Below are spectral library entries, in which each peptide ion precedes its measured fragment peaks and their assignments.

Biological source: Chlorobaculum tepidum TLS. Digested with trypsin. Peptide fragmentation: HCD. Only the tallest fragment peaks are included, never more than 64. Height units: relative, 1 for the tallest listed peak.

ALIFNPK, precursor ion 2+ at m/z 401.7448
183.150=0.016;
184.108=0.014 int NP-CO;
185.120=0.013;
185.129=0.221 b2;
195.077=0.016;
199.108=0.011;
199.181=0.139 int LI-CO;
201.123=0.025;
212.103=0.024 int NP;
215.140=0.013;
225.043=0.011;
226.155=0.150 y2-H2O;
227.140=0.018 y2-NH3;
227.176=0.049 int LI;
228.113=0.012;
228.135=0.016;
233.165=0.104 int IF-CO;
234.124=0.012 int FN-CO;
244.166=1.000 y2;
256.109=0.013;
261.160=0.119 int IF;
262.119=0.082 int FN;
271.177=0.021;
272.161=0.016;
278.150=0.014;
296.161=0.038;
313.187=0.070;
323.172=0.012;
324.155=0.011;
331.175=0.020;
340.198=0.016 y3-H2O;
341.182=0.169 y3-NH3;
341.219=0.011;
349.188=0.012;
358.209=0.245 y3;
366.251=0.011;
369.177=0.036;
375.203=0.078 int IFN;
384.261=0.015;
385.187=0.022;
385.219=0.013;
418.996=0.020;
419.996=0.045;
471.224=0.041;
488.252=0.046 y4-NH3;
505.234=0.018;
505.277=0.409 y4;
516.248=0.022;
530.330=0.045;
577.303=0.010;
618.361=0.490 y5;
690.382=0.012;
700.433=0.016;
704.405=0.013;
731.443=0.033 y6
How sure: 99%

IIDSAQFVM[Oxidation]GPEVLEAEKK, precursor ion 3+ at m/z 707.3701
183.113=0.048;
185.056=0.053 int DS-H2O;
199.181=1.000 a2;
200.103=0.127 int AQ;
203.067=0.066 int DS;
215.139=0.087 int LE-CO;
227.103=0.065 int PE;
227.176=0.207 b2;
229.118=0.050 int ID;
240.135=0.067;
243.134=0.071 int LE;
256.093=0.202 int DSA-H2O;
274.104=0.083 int DSA;
275.208=0.135 y2;
276.135=0.056 int QF;
284.124=0.056 int GPE;
287.136=0.087 int SAQ;
291.130=0.082;
326.171=0.051 int PEV;
342.203=0.074 b3;
347.172=0.055 int AQF;
369.178=0.064;
375.203=0.046 int QFV;
384.152=0.053;
394.179=0.047 int FVM[Oxidation];
402.163=0.164 int DSAQ;
404.251=0.063 y3;
434.205=0.054 int SAQF;
446.237=0.072 int AQFV;
475.288=0.179 y4;
521.794=0.050 y9++;
530.228=0.048;
531.221=0.055;
549.231=0.143;
550.305=0.048 y10++;
591.821=0.045 y11-CH4SO++;
604.331=0.179 y5;
623.822=0.085 y11++;
628.329=0.049 b6;
630.291=0.050;
648.300=0.069;
662.315=0.055;
696.357=0.051;
698.908=0.060;
717.415=0.241 y6;
747.395=0.070;
802.410=0.115 y14-NH3++;
816.483=0.148 y7;
846.438=0.048 y15++;
890.457=0.046;
915.469=0.054 y17-CH4SO++;
915.964=0.073 y17-CH4SO++ iso1;
947.467=0.085 y17++;
947.968=0.135 y17++ iso1;
985.484=0.045;
1004.014=0.045 y18++;
1042.578=0.230 y9;
1099.599=0.616 y10;
1182.636=0.315 y11-CH4SO;
1246.635=0.366 y11;
1281.704=0.141 y12-CH4SO;
1345.702=0.162 y12;
1428.771=0.090 y13-CH4SO;
1492.771=0.094 y13
How sure: 99%